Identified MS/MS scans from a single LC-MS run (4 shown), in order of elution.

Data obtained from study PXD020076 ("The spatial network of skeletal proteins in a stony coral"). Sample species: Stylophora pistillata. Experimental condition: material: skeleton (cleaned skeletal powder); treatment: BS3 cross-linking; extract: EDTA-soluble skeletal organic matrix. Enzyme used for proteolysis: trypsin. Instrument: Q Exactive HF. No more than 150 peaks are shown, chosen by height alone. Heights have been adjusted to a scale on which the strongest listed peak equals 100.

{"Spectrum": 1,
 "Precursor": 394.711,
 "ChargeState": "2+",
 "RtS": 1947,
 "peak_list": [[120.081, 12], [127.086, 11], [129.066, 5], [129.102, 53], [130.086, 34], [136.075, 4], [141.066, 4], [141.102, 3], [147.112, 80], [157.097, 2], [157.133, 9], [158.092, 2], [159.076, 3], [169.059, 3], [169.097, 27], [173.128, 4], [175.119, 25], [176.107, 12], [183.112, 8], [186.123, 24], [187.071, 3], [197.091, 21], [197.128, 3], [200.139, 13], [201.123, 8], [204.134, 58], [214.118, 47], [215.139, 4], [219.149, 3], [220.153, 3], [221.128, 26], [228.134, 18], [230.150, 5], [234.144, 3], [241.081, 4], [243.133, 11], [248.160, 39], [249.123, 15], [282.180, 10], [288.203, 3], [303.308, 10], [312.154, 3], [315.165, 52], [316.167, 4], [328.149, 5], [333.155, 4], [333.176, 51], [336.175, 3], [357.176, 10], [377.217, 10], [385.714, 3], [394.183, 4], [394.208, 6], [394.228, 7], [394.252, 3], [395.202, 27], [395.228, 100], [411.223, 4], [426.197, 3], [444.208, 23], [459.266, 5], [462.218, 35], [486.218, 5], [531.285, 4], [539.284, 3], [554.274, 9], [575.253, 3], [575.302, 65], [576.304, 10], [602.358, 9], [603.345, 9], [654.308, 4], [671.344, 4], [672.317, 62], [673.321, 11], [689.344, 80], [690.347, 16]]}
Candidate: VNLEEGK
Certainty: 0.99
Intensity explained: 62%
Backbone bonds with an ion: 6 of 6
Marked peaks: y1 147.11; y2 204.13; y3 333.18; y4 462.22; y5 575.30; y6 689.34; b2 214.12; y1-H2O 129.10; y1-NH3 130.09; y3-H2O 315.17; y4-H2O 444.21; y6-NH3 672.32; b2-NH3 197.09; a2 186.12; EG-CO internal 159.08; EG-H2O internal 169.06; EG internal 187.07; NL-CO internal 200.14; LE-CO internal 215.14; NL internal 228.13; LE internal 243.13; NLE internal 357.18; NLEE internal 486.22; y3-H2O M+1 316.17; y5 M+1 576.30; y6-NH3 M+1 673.32; y6 M+1 690.35

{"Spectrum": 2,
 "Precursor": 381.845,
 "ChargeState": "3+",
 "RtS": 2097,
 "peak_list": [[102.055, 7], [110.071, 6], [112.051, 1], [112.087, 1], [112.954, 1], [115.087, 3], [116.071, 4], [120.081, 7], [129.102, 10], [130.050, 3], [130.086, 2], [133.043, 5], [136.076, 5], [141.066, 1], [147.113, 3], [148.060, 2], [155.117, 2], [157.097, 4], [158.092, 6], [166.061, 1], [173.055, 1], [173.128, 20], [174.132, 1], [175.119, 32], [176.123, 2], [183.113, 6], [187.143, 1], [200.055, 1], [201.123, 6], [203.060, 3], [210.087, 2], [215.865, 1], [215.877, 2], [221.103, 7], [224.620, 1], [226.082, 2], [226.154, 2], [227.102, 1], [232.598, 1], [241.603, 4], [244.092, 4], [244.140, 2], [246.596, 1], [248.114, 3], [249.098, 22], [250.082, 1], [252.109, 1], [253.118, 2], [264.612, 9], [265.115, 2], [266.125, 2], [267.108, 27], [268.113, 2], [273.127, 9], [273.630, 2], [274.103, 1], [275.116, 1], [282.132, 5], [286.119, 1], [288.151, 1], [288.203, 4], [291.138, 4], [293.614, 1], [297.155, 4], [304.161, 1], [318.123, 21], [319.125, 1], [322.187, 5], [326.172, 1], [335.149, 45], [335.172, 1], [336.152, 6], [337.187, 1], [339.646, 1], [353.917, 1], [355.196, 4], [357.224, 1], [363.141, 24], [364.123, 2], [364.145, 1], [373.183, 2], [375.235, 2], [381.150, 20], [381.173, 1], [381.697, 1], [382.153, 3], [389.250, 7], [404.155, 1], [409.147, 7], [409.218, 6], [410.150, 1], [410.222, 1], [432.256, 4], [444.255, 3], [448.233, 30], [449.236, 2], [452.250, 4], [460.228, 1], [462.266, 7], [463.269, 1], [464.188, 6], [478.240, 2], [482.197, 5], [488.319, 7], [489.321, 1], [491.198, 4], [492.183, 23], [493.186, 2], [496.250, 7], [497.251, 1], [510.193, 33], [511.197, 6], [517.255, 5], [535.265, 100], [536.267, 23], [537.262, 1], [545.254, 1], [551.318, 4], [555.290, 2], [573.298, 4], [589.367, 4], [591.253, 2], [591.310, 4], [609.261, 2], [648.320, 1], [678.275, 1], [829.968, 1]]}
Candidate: EHNEVSIC[+57.0215]R
Certainty: 0.99
Intensity explained: 67%
Backbone bonds with an ion: 6 of 8
Marked peaks: y1 175.12; y2 335.15; y3 448.23; y3++ 224.62; y4 535.27; b2 267.11; b4 510.19; b5 609.26; y1-NH3 158.09; y2-NH3 318.12; y4-H2O 517.26; y6-H2O++ 373.18; b2-H2O 249.10; b3-H2O 363.14; b3-NH3 364.12; b4-H2O 492.18; b4-H2O++ 246.60; b5-H2O 591.25; b6-H2O++ 339.65; a1 102.06; a4 482.20; SI-CO internal 173.13; SI-H2O internal 183.11; SI internal 201.12; NE-H2O internal 226.08; NE internal 244.09; HN internal 252.11; HNE internal 381.15; imm H 110.07; imm R-NH3 112.09; imm C(cam) 133.04; SI-CO internal M+1 174.13; y1 M+1 176.12; b2 M+1 268.11; y2-NH3 M+1 319.13; y2 M+1 336.15; b3-H2O M+1 364.15; HNE internal M+1 382.15; y3 M+1 449.24; b4-H2O M+1 493.19; b4 M+1 511.20; y4 M+1 536.27

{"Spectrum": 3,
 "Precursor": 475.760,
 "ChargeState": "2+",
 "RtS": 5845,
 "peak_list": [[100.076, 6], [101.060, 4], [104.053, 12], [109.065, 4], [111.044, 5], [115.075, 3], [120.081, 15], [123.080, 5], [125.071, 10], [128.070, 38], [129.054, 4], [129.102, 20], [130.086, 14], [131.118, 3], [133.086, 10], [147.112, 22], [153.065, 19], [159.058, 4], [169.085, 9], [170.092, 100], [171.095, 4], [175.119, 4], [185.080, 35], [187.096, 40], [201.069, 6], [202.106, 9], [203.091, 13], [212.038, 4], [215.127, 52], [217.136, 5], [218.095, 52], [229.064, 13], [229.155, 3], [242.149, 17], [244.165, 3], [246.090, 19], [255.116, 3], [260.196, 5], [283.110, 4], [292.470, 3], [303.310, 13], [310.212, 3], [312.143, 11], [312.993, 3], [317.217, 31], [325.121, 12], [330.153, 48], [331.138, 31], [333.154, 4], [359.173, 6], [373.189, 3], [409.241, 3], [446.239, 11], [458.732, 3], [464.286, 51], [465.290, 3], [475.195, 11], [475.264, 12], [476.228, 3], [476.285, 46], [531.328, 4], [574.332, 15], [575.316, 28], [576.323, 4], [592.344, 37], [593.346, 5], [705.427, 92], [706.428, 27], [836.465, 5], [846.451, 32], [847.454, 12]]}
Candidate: NMLQFGLK
Certainty: 0.99
Intensity explained: 41%
Backbone bonds with an ion: 7 of 7
Marked peaks: y1 147.11; y2 260.20; y3 317.22; y4 464.29; y5 592.34; y6 705.43; y7 836.47; b2 246.09; b3 359.17; y1-H2O 129.10; y1-NH3 130.09; y5-NH3 575.32; b2-NH3 229.06; a2 218.10; QFG internal 333.15; MLQ internal 373.19; LQFG internal 446.24; imm M 104.05; imm F 120.08; y4 M+1 465.29; y5-NH3 M+1 576.32; y5 M+1 593.35; y6 M+1 706.43

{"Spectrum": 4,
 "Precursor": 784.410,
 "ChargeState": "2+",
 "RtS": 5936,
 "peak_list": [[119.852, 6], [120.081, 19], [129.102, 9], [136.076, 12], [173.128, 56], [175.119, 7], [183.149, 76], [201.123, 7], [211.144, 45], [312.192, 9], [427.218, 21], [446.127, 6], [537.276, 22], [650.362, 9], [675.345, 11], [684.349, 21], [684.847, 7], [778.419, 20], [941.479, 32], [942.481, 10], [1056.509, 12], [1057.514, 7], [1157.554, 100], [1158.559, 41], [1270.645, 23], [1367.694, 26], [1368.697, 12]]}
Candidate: TVPITDYQLSQFR
Certainty: 0.99
Intensity explained: 97%
Backbone bonds with an ion: 9 of 12
Marked peaks: y1 175.12; y4 537.28; y5 650.36; y6 778.42; y7 941.48; y8 1056.51; y9 1157.55; y10 1270.65; y11 1367.69; y11++ 684.35; b2 201.12; y11-H2O++ 675.35; a2 173.13; PI-CO internal 183.15; PI internal 211.14; PIT internal 312.19; PITD internal 427.22; imm F 120.08; imm Y 136.08; y11++ M+1 684.85; y7 M+1 942.48; y8 M+1 1057.51; y9 M+1 1158.56; y11 M+1 1368.70